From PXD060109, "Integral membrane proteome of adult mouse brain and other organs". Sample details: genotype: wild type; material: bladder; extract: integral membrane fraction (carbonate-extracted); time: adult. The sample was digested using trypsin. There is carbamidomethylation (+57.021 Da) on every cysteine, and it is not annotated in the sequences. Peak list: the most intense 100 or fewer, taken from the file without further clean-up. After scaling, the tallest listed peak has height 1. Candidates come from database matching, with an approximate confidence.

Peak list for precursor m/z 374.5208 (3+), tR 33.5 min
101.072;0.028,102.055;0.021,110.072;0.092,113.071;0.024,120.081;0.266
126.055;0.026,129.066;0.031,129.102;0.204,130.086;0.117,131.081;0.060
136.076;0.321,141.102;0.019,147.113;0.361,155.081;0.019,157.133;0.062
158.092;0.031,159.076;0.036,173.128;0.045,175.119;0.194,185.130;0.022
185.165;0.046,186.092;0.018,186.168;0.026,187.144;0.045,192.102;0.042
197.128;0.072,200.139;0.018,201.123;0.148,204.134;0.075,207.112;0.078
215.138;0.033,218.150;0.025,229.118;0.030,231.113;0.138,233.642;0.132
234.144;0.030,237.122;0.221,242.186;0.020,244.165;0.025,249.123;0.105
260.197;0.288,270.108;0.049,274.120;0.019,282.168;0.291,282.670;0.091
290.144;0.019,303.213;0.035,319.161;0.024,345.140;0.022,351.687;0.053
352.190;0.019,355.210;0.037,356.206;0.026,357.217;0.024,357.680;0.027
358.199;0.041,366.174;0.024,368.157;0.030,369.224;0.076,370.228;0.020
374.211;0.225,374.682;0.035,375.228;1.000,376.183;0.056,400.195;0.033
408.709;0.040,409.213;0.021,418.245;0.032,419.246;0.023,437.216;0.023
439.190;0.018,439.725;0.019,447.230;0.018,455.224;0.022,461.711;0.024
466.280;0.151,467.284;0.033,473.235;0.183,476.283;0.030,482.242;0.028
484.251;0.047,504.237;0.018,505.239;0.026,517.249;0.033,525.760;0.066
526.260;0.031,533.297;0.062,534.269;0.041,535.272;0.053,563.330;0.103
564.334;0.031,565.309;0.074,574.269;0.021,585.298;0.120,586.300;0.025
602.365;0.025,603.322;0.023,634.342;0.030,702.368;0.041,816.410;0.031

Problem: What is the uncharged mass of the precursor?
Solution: Neutral mass: 1120.541 Da; formula: (m/z − 1.00728) × 3.

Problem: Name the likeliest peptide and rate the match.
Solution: ASFNHFDRK
Assignment confidence: firm
Lower-ranked matches: n/a

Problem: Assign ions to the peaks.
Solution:
147.113: y1+
120.081: imm(F)
129.102: y1-H2O+
473.235: y7-H2O++
130.086: y1-NH3+
110.072: imm(H)
565.309: y4+
525.760: y8++
131.081: a2+
351.687: y5++
702.368: y5+
408.709: y6++
159.076: b2+
303.213: y2+
517.249: y8-NH3++
400.195: y6-NH3++
418.245: y3+
526.260: y8++ isotope
816.410: y6+
482.242: y7++
409.213: y6++ isotope
352.190: y5++ isotope